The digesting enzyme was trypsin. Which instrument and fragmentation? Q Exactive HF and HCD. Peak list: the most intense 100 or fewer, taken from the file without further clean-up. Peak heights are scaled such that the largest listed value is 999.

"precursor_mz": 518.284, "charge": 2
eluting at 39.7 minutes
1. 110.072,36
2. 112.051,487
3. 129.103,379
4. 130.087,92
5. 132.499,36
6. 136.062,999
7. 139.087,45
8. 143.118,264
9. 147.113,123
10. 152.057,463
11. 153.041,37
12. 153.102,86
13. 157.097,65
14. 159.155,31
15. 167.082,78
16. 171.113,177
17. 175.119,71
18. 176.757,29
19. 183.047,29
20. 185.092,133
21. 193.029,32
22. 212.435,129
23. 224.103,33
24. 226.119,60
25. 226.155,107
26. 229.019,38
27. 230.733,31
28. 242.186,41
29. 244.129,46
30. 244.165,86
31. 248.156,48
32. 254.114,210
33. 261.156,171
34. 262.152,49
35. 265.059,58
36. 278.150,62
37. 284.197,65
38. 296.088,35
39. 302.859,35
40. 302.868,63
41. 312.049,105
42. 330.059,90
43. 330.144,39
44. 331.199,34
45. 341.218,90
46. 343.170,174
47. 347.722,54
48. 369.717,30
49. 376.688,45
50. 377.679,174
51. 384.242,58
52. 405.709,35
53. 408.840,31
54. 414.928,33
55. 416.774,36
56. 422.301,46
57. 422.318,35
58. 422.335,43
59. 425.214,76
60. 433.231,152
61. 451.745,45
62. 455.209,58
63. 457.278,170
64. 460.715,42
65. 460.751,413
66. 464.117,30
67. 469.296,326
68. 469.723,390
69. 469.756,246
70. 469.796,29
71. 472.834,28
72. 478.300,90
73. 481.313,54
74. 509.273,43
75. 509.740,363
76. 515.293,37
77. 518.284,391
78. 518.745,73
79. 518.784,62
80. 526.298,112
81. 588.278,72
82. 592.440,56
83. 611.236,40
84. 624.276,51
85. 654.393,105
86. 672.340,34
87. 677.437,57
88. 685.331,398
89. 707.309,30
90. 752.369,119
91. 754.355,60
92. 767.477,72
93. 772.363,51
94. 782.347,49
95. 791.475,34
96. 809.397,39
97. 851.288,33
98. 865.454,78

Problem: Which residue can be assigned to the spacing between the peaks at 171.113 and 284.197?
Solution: Delta = 113.084; match: leucine or isoleucine (L/I) (residue mass 113.084).

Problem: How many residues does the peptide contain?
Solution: 9 residues in total.

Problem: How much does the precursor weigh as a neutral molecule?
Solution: Multiplying (m/z − 1.00728) by 2 gives a neutral mass of 1034.553 Da.

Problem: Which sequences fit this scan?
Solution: GLLKS[Phospho]PVNK
Reliability: near certain
Competing matches: none

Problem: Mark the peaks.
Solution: y1 147.113 | y2 261.156 | y4 457.278 | y5 624.276 | y6 752.369 | y6++ 376.688 | y7 865.454 | y7++ 433.231 | b2 171.113 | b3 284.197 | y1-H2O 129.103 | y1-NH3 130.087 | y2-NH3 244.129 | y5-H3PO4 526.298 | y6-H3PO4 654.393 | y7-H3PO4 767.477 | y7-H3PO4++ 384.242 | b2-H2O 153.102 | b5-H3PO4 481.313 | b7-H3PO4 677.437 | b8-H3PO4 791.475 | a2 143.118 | parent-H3PO4++ 469.296 | parent++ 518.284 | parent-H3PO4++ M+1 469.796 | parent++ M+1 518.784

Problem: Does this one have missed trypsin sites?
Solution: 1: after K4.

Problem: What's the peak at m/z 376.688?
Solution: Ion y6++ is the peak at m/z 376.688: the last 6 residues (KSPVNK), charge 2+.

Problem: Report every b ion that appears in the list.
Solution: b2 and b3.

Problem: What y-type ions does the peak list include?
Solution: y1, y2, y4, y5, y6 and y7.